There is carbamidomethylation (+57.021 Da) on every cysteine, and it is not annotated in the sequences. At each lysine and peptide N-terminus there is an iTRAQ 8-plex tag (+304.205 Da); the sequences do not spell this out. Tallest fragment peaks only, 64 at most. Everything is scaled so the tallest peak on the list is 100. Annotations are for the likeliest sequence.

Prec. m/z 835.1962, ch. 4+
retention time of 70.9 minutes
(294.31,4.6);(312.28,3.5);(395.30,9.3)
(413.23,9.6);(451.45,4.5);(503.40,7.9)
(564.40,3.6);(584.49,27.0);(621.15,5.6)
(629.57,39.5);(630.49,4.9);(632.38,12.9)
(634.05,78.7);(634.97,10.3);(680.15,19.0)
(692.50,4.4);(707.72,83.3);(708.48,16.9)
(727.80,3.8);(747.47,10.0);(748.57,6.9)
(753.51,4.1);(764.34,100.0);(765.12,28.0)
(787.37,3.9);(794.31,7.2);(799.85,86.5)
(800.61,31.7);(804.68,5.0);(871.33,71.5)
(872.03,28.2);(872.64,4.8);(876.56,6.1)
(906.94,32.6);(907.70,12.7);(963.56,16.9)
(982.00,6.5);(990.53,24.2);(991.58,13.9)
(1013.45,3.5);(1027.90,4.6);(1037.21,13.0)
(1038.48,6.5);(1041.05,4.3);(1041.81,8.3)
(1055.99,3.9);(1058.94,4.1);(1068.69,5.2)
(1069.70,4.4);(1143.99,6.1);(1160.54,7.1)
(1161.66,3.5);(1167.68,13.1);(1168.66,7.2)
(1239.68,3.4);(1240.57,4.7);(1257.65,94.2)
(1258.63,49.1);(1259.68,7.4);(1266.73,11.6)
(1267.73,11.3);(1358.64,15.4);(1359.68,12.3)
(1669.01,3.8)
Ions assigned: 503.40 = y4 | 632.38 = y5 | 747.47 = y6 | 876.56 = y7 | 990.53 = y8 | 1160.54 = y10 | 1257.65 = y11 | 629.57 = y11^2 | 1358.64 = y12 | 680.15 = y12^2 | 871.33 = y16^2 | 906.94 = y17^2 | 753.51 = b4 | 1068.69 = b7 | 1167.68 = b8 | 584.49 = b8^2 | 1266.73 = b9 | 634.05 = b9^2 | 707.72 = b10^2 | 1669.01 = b13 | 1041.05 = b17^2 | 1239.68 = y11-H2O | 1240.57 = y11-NH3 | 991.58 = y8 M+1 | 1069.70 = b7 M+1 | 1161.66 = y10 M+1 | 1168.66 = b8 M+1 | 1258.63 = y11 M+1 | 1267.73 = b9 M+1 | 1359.68 = y12 M+1
Top hit: TAEFAPFVVFIAAPTITPGLNEDESLQR, probability 99%
Modified residues: only the fixed ones
Formula: C146[13C]7H237N36[15N]O46
Error: +0.2 ppm
Matched intensity: 59%
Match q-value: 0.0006
Measured neutral mass: 3336.756 Da
Stretches of unproven order: T1-F4, A5-F7, P14-I16, G19-L20, S25-R28

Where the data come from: Taxonomy: Rattus rattus. The sample: material: INS-1E insulinoma cells; strain: INS-1E. The digestion used trypsin. Setup: LTQ Orbitrap Velos, CID. Expect fragment mass errors of up to 0.5 m/z.